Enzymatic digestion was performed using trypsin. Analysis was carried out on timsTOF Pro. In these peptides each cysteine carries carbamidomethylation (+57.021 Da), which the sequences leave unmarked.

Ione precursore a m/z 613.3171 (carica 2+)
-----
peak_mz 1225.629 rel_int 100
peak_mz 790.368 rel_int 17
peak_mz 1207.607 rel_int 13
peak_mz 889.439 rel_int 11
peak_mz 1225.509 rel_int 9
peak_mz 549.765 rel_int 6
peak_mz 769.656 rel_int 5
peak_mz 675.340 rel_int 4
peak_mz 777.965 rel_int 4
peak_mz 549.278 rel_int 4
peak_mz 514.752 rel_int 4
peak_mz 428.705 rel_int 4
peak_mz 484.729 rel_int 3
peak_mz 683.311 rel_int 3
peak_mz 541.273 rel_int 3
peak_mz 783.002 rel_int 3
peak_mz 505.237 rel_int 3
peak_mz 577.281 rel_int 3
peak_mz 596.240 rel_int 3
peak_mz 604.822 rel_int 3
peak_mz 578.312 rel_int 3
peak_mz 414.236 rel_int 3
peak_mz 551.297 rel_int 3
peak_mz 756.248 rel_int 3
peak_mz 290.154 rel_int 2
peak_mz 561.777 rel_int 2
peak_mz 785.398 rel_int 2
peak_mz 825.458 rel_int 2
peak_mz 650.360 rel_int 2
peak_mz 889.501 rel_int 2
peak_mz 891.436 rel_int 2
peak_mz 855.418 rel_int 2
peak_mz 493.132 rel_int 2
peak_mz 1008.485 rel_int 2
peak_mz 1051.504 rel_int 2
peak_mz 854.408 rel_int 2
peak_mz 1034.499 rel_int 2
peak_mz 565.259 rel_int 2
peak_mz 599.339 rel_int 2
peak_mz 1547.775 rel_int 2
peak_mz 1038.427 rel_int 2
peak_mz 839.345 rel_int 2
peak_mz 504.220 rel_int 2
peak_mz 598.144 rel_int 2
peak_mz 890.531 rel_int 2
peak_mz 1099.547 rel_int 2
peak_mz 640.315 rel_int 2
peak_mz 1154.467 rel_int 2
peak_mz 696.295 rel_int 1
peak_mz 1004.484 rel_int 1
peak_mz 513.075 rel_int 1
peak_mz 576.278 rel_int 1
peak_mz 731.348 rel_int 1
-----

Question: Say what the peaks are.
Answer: 505.237 is y(4) | 576.278 is y(5) | 675.340 is y(6) | 790.368 is y(7) | 889.439 is y(8) | 549.278 is y(10)++ | 551.297 is b(5) | 650.360 is b(6) | 1051.504 is b(10) | 1008.485 is y(9)-H2O | 1034.499 is b(10)-NH3 | 1225.629 is parent

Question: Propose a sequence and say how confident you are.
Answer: KAHVDVASQDR
Chance of being right: 0.99
Close rivals: none found

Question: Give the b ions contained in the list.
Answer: b5, b6 and b10.